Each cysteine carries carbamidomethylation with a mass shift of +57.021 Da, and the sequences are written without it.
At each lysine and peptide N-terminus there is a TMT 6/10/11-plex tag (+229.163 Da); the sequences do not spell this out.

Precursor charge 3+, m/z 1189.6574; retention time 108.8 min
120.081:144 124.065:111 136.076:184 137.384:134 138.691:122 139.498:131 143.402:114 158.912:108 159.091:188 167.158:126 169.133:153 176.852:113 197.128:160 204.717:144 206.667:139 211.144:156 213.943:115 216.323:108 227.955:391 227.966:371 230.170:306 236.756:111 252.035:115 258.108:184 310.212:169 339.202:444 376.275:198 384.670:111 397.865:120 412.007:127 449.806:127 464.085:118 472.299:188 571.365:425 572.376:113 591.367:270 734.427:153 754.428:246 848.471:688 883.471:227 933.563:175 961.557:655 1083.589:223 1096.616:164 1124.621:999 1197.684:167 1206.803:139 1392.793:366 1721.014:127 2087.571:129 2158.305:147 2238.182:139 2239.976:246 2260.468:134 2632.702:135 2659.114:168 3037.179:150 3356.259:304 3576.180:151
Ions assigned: y1 +K 376.28, y3 +NT 591.37, y4 +Y 754.43, y5 +E 883.47, y7 +SL 1083.59, y10 +PVL 1392.79, b2 +EL 472.30, b3 +V 571.37, b4 +Y 734.43, b5 +N 848.47, b6 +L 961.56, b7 +Y 1124.62, a6 933.56, a7 1096.62, internal PV-CO 169.13, internal PV 197.13, internal PL 211.14, internal QE 258.11, internal LPV 310.21, internal PLQ 339.20, immonium Y 136.08, immonium W 159.09, intact tag 230.17
Peptide call: ELVYNLYPLQVGWQELPVLSLEYNTK
How sure: strong, 90%
Alternatives: none found
Modifications: only the fixed ones
Elemental formula: C163[13C]8H262N34[15N]2O46
Precursor error: +0.7 ppm
Bond coverage: 12 of 25
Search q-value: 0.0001
Observed mass: 3565.950 Da

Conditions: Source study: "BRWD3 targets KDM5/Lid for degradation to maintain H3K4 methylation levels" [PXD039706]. Sample origin: Drosophila melanogaster. Experimental condition: material: embryos; time: 18-24 h after egg laying; extract: anti-HA immunoprecipitation; mixed conditions: BRWD3-HA IP and Oregon-R control IP, 3 replicates each. Digestion was done with trypsin. Peptides were fragmented with HCD and the spectra were recorded on Orbitrap Fusion.